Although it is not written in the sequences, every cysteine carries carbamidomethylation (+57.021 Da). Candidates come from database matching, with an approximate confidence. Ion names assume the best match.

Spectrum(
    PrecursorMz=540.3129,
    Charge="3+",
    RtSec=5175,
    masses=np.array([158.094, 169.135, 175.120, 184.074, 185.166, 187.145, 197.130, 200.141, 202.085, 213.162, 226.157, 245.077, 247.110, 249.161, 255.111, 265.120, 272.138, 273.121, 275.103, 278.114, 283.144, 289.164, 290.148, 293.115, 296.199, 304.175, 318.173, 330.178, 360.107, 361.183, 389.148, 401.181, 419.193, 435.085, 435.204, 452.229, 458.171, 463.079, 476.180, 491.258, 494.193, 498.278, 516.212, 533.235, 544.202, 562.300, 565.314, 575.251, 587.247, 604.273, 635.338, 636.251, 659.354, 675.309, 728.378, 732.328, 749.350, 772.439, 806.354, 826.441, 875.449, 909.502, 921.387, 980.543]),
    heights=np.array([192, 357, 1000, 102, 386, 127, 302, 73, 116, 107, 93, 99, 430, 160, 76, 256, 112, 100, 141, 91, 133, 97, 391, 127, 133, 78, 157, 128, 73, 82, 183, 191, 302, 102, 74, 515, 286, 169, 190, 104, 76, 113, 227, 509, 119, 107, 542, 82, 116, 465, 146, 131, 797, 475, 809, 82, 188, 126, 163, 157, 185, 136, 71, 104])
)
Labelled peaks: y1 = 175.120; y5 = 491.258; y6 = 562.300; y7 = 659.354; y7(2+) = 330.178; y8 = 772.439; y9 = 909.502; y10 = 980.543; b2 = 213.162; y1-17 = 158.094; a2 = 185.166; VPV internal = 296.199; PVVMA internal = 498.278; PVVMAH internal = 635.338
Peptide matches:
1. IVPVVMAHLPAGTSAR: almost certain, 99%
Monoisotopic mass: 1617.9025 Da | Precursor mass error: +8.9 ppm | Matched intensity: 26% | Protein's organism: Bombyx mori | Cleavage: one end was not made by the enzyme | Residues whose order the peaks leave open: I1-V2, P3-M6, G12-A15

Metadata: The sample originates from Bombyx mori. Sample details: material: whole animal; time: egg, freshly laid (white); stage: egg. Enzyme used for proteolysis: trypsin. The instrument was Orbitrap Exploris 480, and the fragmentation method was HCD.